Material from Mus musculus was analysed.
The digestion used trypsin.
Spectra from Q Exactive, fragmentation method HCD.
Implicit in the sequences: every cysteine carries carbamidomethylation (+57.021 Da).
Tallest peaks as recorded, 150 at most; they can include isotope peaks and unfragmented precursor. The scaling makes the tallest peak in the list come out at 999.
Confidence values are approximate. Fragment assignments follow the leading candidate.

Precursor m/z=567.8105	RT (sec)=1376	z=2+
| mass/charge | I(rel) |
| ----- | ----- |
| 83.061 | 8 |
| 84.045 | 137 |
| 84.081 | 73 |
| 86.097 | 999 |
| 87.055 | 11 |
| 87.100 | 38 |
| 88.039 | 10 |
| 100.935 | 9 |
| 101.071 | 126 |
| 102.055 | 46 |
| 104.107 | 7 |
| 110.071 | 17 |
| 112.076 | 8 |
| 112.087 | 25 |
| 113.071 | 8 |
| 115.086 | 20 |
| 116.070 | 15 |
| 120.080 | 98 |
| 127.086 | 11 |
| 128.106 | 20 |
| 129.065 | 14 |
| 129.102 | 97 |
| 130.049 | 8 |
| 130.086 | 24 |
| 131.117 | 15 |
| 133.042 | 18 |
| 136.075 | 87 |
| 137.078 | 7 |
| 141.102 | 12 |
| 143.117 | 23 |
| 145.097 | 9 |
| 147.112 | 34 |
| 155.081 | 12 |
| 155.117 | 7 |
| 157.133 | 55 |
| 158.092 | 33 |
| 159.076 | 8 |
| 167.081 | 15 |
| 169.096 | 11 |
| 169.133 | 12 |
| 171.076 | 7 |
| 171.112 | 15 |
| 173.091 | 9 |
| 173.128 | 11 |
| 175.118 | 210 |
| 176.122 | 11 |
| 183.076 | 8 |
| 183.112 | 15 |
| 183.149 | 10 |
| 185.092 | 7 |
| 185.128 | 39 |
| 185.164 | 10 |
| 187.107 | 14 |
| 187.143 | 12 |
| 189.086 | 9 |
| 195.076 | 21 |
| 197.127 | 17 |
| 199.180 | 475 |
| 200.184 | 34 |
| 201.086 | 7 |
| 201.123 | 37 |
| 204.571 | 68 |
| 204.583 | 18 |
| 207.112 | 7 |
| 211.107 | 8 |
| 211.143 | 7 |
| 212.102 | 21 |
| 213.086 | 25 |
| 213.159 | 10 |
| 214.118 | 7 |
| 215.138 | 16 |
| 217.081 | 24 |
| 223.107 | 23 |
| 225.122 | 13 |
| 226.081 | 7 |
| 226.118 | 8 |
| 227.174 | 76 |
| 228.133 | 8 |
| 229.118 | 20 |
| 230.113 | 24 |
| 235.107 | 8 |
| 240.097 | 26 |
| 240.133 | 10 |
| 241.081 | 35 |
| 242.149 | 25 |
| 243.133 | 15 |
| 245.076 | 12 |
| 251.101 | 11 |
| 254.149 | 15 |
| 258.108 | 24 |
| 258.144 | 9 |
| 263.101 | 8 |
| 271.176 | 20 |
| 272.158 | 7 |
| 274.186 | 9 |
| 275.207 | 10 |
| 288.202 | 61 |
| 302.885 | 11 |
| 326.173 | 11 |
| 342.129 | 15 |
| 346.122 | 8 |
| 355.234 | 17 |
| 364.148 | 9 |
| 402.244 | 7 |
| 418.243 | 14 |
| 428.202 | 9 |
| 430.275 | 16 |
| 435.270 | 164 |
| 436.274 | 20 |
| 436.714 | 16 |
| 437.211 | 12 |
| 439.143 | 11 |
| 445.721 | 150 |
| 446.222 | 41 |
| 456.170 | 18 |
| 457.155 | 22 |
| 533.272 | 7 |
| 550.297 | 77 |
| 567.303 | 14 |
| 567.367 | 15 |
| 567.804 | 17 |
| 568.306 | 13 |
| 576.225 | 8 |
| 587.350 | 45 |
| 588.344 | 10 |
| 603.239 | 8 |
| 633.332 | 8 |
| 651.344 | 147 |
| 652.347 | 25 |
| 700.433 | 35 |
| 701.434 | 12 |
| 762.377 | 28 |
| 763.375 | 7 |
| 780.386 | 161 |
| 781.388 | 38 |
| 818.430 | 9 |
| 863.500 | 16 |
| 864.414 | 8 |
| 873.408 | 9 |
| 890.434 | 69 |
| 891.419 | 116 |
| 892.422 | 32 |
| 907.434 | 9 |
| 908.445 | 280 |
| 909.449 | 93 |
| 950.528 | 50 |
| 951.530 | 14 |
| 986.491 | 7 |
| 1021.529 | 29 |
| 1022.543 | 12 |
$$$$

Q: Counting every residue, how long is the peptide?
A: The peptide is 9 residues long.

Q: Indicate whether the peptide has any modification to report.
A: No modifications to list.

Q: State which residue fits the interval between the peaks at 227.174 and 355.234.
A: A gap of 128.060 fits glutamine (Q), residue mass 128.059.

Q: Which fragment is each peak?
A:
  86.097 immonium L/I
  199.180 a2
  908.445 y7
  175.118 y1
  435.270 y3
  780.386 y6
  445.721 y7-H2O²⁺
  651.344 y5
  84.045 immonium E-H2O
  101.071 immonium Q
  891.419 y7-NH3
  120.080 immonium F
  909.449 y7 13C
  550.297 y4
  227.174 b2
  890.434 y7-H2O
  288.202 y2
  102.055 immonium E
  446.222 y7-H2O²⁺ 13C
  87.100 immonium L/I 13C
  781.388 y6 13C
  200.184 a2 13C
  158.092 y1-NH3
  892.422 y7-NH3 13C
  1021.529 y8
  762.377 y6-H2O
  240.097 QE-H2O internal
  112.087 immonium R-NH3
  652.347 y5 13C
  242.149 IQ internal
  217.081 TD internal
  258.108 QE internal
  230.113 QE-CO internal
  436.274 y3 13C
  271.176 y2-NH3
  355.234 b3
  418.243 y3-NH3
  326.173 y5²⁺
  176.122 y1 13C
  88.039 immonium D
  364.148 TDF internal
  189.086 TD-CO internal
  633.332 y5-H2O
  235.107 DF-CO internal
  346.122 ETD internal
  263.101 DF internal
  763.375 y6-H2O 13C
  533.272 y4-NH3

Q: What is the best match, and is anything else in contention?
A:
1. LIQETDFLR (0.99)

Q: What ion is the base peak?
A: m/z 86.097 corresponds to immonium L/I, i.e. the immonium ion of leucine or isoleucine.

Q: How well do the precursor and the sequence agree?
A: Theoretical m/z 567.8113; mass error -1.4 ppm.

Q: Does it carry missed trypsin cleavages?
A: There are none.

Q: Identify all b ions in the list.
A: b2 and b3.